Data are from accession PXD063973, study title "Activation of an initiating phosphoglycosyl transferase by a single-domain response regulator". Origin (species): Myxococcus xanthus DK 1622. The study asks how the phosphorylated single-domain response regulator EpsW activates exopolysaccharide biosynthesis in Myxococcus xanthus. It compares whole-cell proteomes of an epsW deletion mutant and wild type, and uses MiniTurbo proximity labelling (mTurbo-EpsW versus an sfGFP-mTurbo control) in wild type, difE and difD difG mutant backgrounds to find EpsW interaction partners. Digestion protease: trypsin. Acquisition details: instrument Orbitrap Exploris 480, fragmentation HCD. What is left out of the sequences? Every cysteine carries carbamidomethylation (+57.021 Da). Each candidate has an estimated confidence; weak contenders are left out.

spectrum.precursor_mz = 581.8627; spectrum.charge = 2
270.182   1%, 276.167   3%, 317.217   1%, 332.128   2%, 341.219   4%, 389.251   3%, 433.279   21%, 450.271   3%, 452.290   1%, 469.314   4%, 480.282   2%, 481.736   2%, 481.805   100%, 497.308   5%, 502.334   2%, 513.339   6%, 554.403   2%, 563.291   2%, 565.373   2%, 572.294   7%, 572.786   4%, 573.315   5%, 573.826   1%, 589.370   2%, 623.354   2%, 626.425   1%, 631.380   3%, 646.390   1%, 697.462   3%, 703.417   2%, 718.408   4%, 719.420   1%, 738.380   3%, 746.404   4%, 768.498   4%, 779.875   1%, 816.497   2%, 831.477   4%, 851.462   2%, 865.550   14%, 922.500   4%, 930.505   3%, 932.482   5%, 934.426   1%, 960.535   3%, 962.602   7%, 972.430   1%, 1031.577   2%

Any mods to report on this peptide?
No reportable modification.

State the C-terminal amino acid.
K = lysine.

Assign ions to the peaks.
317.217 -> y3, 513.339 -> y5, 626.425 -> y6, 697.462 -> y7, 768.498 -> y8, 865.550 -> y9, 433.279 -> y9++, 962.602 -> y10, 481.805 -> y10++, 270.182 -> a3, 450.271 -> PPAAI internal

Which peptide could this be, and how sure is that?
- VTPPAAIPVGLK	near certain
Probable second peptide in the scan: MAELETVLTR (2+), giving 276.167 -> y2, 332.128 -> b3, 389.251 -> y3, 589.370 -> y5, 718.408 -> y6, 960.535 -> y8, 1031.577 -> y9